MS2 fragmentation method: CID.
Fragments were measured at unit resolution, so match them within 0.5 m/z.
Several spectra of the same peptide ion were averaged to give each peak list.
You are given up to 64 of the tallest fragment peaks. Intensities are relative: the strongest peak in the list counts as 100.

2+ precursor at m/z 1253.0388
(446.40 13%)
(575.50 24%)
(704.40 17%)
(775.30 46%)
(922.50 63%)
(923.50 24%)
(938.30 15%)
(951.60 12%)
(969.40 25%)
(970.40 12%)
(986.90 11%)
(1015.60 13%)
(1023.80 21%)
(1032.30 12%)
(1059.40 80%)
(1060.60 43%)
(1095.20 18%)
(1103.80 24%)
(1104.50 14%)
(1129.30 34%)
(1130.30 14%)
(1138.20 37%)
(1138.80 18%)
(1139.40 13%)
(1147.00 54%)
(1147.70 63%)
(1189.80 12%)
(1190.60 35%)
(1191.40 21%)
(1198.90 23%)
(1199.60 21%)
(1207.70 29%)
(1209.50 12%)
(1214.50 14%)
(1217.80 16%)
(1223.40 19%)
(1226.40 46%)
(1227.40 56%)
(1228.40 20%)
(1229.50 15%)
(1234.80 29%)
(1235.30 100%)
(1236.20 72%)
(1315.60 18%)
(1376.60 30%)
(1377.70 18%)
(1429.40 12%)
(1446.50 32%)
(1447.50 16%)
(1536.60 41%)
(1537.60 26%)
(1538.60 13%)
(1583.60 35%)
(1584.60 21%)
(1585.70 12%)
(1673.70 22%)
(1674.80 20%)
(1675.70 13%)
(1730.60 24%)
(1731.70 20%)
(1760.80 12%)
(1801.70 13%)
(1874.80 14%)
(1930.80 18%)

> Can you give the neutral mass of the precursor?
2504.063 Da, calculated as (m/z − 1.00728) × 2.

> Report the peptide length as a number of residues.
The peptide is 23 residues long.

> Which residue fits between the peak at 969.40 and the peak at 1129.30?
A residue mass of 160.03, that of cysteine (C) with carbamidomethylation, matches the observed gap of 159.90.

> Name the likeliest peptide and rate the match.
{"VLSC(+57.02)GNGGSHC(+57.02)DAMHFAEELTGR": "99%"}

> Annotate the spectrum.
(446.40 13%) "y(4)"
(575.50 24%) "y(5)"
(704.40 17%) "y(6)"
(775.30 46%) "y(7)"
(922.50 63%) "y(8)"
(923.50 24%) "y(8) isotope"
(938.30 15%) "?"
(951.60 12%) "?"
(969.40 25%) "b(10)"
(970.40 12%) "b(10) isotope"
(986.90 11%) "?"
(1015.60 13%) "?"
(1023.80 21%) "?"
(1032.30 12%) "?"
(1059.40 80%) "y(9)"
(1060.60 43%) "y(9) isotope"
(1095.20 18%) "?"
(1103.80 24%) "y(20)^2"
(1104.50 14%) "?"
(1129.30 34%) "b(11)"
(1130.30 14%) "b(11) isotope"
(1138.20 37%) "?"
(1138.80 18%) "?"
(1139.40 13%) "?"
(1147.00 54%) "y(21)^2"
(1147.70 63%) "?"
(1189.80 12%) "?"
(1190.60 35%) "y(10)"
(1191.40 21%) "y(10) isotope"
(1198.90 23%) "?"
(1199.60 21%) "?"
(1207.70 29%) "?"
(1209.50 12%) "?"
(1214.50 14%) "?"
(1217.80 16%) "?"
(1223.40 19%) "?"
(1226.40 46%) "b(12)-18"
(1227.40 56%) "b(12)-17"
(1228.40 20%) "b(12)-17 isotope"
(1229.50 15%) "?"
(1234.80 29%) "?"
(1235.30 100%) "?"
(1236.20 72%) "?"
(1315.60 18%) "b(13)"
(1376.60 30%) "y(12)"
(1377.70 18%) "y(12) isotope"
(1429.40 12%) "b(14)-17"
(1446.50 32%) "b(14)"
(1447.50 16%) "b(14) isotope"
(1536.60 41%) "y(13)"
(1537.60 26%) "y(13) isotope"
(1538.60 13%) "?"
(1583.60 35%) "b(15)"
(1584.60 21%) "b(15) isotope"
(1585.70 12%) "?"
(1673.70 22%) "y(14)"
(1674.80 20%) "y(14) isotope"
(1675.70 13%) "?"
(1730.60 24%) "b(16)"
(1731.70 20%) "b(16) isotope"
(1760.80 12%) "y(15)"
(1801.70 13%) "b(17)"
(1874.80 14%) "y(17)"
(1930.80 18%) "b(18)"

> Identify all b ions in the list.
b10, b11, b13, b14, b15, b16, b17 and b18.

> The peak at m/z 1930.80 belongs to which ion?
The peak at m/z 1930.80 belongs to b(18), i.e. the first 18 residues (VLSCGNGGSHCDAMHFAE), charge 1+.